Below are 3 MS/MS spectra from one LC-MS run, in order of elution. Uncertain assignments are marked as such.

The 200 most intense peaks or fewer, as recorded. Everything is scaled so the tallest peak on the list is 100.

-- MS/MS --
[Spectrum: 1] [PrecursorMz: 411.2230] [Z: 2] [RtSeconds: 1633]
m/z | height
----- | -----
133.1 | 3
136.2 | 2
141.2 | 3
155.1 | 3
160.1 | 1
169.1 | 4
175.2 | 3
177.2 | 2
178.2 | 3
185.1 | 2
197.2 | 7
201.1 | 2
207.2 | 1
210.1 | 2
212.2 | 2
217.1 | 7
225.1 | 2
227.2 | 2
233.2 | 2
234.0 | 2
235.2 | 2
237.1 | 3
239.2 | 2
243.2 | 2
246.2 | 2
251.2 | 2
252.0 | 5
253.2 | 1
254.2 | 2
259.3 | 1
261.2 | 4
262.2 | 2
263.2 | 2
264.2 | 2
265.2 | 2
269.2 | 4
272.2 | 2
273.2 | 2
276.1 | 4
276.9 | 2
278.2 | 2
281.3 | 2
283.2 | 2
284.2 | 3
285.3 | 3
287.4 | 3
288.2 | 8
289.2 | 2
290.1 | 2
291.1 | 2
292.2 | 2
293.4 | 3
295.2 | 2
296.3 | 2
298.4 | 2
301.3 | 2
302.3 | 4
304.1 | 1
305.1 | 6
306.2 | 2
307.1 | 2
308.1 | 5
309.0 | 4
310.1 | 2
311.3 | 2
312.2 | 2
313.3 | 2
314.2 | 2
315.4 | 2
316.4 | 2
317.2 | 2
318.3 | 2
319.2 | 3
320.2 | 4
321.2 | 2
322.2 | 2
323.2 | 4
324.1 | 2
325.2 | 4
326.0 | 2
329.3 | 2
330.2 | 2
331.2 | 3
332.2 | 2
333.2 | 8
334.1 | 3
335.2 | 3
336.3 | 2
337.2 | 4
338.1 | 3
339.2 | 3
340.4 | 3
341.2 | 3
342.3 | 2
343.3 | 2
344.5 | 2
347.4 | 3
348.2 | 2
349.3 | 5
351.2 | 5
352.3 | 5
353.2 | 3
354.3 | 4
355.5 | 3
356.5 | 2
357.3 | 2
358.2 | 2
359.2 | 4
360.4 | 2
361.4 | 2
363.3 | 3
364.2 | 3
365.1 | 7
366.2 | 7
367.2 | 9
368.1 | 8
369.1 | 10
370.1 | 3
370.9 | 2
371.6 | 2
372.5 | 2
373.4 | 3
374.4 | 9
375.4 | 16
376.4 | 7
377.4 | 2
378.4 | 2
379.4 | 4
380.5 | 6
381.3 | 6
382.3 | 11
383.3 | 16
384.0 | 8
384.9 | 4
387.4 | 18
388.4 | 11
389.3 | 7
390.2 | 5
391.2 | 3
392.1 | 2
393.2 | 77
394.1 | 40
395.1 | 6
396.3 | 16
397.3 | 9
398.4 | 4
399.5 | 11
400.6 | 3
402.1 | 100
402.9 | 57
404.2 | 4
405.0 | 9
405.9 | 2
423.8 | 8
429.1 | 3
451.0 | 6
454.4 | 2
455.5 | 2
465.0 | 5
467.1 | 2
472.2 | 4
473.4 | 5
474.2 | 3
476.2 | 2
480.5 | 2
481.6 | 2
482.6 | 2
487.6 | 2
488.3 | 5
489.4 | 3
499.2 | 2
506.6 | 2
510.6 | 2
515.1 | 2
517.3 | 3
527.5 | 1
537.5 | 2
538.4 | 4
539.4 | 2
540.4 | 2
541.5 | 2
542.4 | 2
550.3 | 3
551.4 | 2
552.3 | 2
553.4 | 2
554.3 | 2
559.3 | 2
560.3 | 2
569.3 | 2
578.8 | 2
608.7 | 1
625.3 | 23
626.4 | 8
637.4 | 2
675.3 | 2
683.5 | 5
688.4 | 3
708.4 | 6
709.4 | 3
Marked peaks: none
Possible sequences: unidentified

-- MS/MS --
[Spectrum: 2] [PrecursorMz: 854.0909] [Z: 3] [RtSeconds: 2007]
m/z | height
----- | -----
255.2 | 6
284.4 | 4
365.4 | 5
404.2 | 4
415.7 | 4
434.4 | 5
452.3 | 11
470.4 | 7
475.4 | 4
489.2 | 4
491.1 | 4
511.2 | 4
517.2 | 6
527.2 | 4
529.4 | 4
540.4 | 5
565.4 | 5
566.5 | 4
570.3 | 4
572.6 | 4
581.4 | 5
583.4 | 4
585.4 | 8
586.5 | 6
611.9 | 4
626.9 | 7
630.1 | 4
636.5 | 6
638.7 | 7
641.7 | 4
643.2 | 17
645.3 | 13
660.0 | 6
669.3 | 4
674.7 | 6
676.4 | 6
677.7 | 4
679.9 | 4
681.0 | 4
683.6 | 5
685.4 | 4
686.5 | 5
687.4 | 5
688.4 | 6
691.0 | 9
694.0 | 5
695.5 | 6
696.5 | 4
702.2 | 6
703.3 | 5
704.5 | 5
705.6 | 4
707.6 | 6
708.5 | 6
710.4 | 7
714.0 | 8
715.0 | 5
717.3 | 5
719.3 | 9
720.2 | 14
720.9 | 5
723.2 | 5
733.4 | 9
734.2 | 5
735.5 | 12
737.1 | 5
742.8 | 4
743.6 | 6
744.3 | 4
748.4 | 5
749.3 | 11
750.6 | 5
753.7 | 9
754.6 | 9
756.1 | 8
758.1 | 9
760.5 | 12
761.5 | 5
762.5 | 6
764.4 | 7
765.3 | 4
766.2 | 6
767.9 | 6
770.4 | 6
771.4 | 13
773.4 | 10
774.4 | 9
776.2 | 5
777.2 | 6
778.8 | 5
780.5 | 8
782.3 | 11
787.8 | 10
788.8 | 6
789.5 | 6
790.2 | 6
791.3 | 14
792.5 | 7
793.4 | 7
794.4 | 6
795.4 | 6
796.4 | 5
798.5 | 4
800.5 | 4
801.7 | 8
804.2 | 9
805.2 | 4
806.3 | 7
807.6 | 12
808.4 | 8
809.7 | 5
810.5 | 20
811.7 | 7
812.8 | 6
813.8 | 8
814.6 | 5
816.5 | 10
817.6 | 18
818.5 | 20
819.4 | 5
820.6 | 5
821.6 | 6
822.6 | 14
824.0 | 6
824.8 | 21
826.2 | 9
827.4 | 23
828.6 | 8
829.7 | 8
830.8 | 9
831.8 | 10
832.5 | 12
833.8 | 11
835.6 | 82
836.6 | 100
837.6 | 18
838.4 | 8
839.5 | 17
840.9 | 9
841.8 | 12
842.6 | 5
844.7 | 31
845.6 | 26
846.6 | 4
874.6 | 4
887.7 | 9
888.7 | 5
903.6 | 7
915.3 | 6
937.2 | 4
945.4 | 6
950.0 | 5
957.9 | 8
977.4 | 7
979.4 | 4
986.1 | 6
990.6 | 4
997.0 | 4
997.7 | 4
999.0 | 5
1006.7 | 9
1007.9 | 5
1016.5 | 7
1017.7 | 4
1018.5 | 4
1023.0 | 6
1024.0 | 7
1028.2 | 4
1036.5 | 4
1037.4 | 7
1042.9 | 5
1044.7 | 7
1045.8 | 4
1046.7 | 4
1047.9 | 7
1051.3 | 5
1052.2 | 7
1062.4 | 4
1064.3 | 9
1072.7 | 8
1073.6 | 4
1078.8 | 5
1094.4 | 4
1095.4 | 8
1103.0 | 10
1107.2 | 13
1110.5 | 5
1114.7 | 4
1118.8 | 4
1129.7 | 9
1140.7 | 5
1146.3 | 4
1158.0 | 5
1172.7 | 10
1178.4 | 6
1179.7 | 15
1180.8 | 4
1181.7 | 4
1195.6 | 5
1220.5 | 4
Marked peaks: [(829.7, "y16++"), (1179.7, "y24++"), (735.5, "b8+"), (806.3, "b9+ +A"), (452.3, "b10++ +P"), (773.4, "b16++"), (771.4, "y7-NH3+"), (1129.7, "y11+ or b24++")]
Possible sequences:
1. MAAAHGPVAPSSPEQNGAVPSEATKR	good
Calculated mass: 2559.2500 Da
Share of listed intensity explained: 5%
Protein's organism: Homo sapiens

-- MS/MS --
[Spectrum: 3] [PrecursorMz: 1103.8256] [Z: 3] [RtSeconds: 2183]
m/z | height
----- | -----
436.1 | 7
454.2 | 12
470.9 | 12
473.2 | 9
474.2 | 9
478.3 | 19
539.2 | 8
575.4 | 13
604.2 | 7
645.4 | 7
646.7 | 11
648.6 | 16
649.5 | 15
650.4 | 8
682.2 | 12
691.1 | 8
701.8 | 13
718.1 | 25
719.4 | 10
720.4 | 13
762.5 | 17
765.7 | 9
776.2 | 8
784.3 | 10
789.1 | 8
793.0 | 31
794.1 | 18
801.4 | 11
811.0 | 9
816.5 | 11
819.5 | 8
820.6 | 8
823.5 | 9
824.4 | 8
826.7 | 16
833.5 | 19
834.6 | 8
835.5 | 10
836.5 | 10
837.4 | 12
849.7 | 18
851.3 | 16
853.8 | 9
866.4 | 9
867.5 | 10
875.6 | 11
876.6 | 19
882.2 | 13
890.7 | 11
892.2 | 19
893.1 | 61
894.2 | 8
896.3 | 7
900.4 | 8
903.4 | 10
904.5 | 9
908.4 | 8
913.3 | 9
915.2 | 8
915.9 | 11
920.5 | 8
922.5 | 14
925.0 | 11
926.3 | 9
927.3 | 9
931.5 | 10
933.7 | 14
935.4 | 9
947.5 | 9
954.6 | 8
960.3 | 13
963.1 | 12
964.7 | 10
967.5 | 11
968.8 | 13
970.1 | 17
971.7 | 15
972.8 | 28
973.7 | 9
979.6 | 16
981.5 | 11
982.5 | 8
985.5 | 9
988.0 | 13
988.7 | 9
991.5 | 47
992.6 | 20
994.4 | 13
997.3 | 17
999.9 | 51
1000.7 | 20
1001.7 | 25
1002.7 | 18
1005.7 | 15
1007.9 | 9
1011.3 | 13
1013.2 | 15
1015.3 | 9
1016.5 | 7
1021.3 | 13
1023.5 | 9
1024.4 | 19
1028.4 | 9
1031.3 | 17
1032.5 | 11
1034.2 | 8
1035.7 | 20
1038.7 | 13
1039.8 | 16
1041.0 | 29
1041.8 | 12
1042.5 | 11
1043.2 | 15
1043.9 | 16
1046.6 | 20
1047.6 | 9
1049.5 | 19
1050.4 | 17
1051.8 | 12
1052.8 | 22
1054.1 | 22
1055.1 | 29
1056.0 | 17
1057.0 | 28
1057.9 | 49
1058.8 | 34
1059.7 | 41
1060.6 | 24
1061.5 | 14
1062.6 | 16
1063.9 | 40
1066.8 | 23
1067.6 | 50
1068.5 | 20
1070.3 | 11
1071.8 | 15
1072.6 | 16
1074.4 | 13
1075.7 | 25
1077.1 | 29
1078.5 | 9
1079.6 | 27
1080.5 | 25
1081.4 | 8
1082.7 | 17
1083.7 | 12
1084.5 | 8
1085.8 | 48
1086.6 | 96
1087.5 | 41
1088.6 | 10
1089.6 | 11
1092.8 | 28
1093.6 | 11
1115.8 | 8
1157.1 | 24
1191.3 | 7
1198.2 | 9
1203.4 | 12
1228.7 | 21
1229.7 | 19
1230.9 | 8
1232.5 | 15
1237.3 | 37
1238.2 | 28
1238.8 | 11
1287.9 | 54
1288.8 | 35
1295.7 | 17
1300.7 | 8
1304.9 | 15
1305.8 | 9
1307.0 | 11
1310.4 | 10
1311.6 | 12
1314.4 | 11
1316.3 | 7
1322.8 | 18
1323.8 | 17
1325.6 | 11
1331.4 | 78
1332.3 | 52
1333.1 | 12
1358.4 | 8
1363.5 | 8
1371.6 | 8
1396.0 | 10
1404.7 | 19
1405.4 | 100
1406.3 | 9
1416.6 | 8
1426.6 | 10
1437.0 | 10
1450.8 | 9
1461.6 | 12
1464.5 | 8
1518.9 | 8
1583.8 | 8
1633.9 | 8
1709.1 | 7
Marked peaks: [(762.5, "y7+"), (833.5, "y8+ +A"), (991.5, "y10+ +SA"), (1062.6, "y11+ +A"), (793.0, "y16++"), (999.9, "y20++"), (1057.0, "y21++ +N"), (1157.1, "y23++ +VT"), (1237.3, "y24++ +C(cam)"), (1287.9, "y25++ +T"), (1404.7, "y27++ +FS"), (837.4, "b8+"), (997.3, "b9+ +C(cam)"), (1311.6, "b12+ +VTN"), (971.7, "y19++ or b18-H2O++"), (1331.4, "y26++ or b26++"), (834.6, "y8+ M+1"), (992.6, "y10+ M+1")]
Possible sequences:
1. GSDELFSTC(cam)VTNGPFIM(ox)SSNSASAANGNDSKK	firm
Calculated mass: 3308.4562 Da
Share of listed intensity explained: 15%
Protein's organism: Homo sapiens

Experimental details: The sample was sourced from Homo sapiens. Experimental condition: strain: HEK293T; material: nuclear extract; treatment: bait Strep-tagII-ATAD5; extract: Strep-Tactin pull-down. Proteins were proteolysed with trypsin. Run on Orbitrap Fusion Lumos, fragmented with CID. Low-resolution MS/MS; allow 0.5 m/z on fragment masses.